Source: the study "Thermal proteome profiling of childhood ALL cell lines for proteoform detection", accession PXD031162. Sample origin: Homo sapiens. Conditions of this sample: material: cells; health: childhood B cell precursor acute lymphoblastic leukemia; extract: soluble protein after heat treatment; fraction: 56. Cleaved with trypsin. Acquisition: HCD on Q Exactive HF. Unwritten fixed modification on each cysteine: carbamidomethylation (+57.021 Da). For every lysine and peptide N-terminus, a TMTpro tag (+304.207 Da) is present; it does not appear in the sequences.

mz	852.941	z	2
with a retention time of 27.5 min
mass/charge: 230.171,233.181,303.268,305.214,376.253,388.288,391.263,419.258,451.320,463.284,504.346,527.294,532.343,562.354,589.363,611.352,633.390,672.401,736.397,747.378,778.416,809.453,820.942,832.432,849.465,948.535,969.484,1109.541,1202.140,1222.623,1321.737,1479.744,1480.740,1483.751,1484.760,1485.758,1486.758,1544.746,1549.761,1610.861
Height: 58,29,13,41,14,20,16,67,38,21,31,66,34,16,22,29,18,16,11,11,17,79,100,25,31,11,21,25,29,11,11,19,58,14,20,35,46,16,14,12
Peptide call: NIGM[+15.9949]CPTCK
Probability: 99%
Other contenders: nothing close
Mods: oxidation on M4 | Formula: C58[13C]14H123N15[15N]4O21S3 | Calculated mass: 1703.8654 Da | Share of listed intensity explained: 48% | Backbone bonds with an ion: 7 of 8 | Neutral mass: 1703.867 Da | Residues whose order the peaks leave open: P6-T7
Peak assignments:
- intact tag, 305.21
- a1, 391.26
- b1, 419.26
- y1, 451.32
- a2, 504.35
- b2, 532.34
- b3, 589.36
- y2, 611.35
- b4-CH4SO, 672.40
- b4, 736.40
- y4, 809.45
- precursor-CH4SO^2+, 820.94
- b5-CH4SO, 832.43
- y5, 969.48
- y7-CH4SO, 1109.54
- y8-CH4SO, 1222.62
Apparently also in the isolation window: ASVASEVSTTSSTSKPPTGR, charge 3, m/z 853.47; its peaks: b2 463.28, y5 527.29, b3 562.35, b4 633.39, b6 849.47, b7 948.54, y10 1321.74, y13 1610.86